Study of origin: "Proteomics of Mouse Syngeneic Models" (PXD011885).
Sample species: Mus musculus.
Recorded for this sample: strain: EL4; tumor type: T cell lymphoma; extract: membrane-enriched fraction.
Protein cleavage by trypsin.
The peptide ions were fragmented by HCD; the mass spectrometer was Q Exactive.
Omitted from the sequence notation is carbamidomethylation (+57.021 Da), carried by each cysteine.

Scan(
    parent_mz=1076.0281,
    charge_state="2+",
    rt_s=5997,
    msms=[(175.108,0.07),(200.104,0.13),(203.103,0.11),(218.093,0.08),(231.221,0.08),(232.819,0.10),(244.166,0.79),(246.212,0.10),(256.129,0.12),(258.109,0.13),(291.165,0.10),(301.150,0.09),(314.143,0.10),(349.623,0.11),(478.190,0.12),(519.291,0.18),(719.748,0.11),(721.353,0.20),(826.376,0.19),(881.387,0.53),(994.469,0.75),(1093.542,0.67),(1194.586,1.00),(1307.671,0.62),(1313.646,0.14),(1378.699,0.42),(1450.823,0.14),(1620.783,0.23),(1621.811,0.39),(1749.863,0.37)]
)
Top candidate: TTAQEGGQALTVICSDFQPK
Probability correct: 0.99
Molecular formula: C91H147N25O33S | Calculated monoisotopic mass: 2150.0314 Da | Error: +4.8 ppm | Share of listed intensity explained: 78% | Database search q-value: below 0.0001 | Stretches of unproven order: A3-Q4, E5-Q8, S15-D16, F17-Q18, P19-K20
Interpreted peaks:
m/z 244.166: y2
m/z 519.291: y4
m/z 721.353: y6
m/z 881.387: y7
m/z 994.469: y8
m/z 1093.542: y9
m/z 1194.586: y10
m/z 1307.671: y11
m/z 1378.699: y12
m/z 1749.863: y16
m/z 203.103: b2
m/z 256.129: b3-H2O
m/z 826.376: b9-H2O
m/z 175.108: a2
m/z 200.104: int. AQ
m/z 258.109: int. QE
m/z 301.150: int. TAQ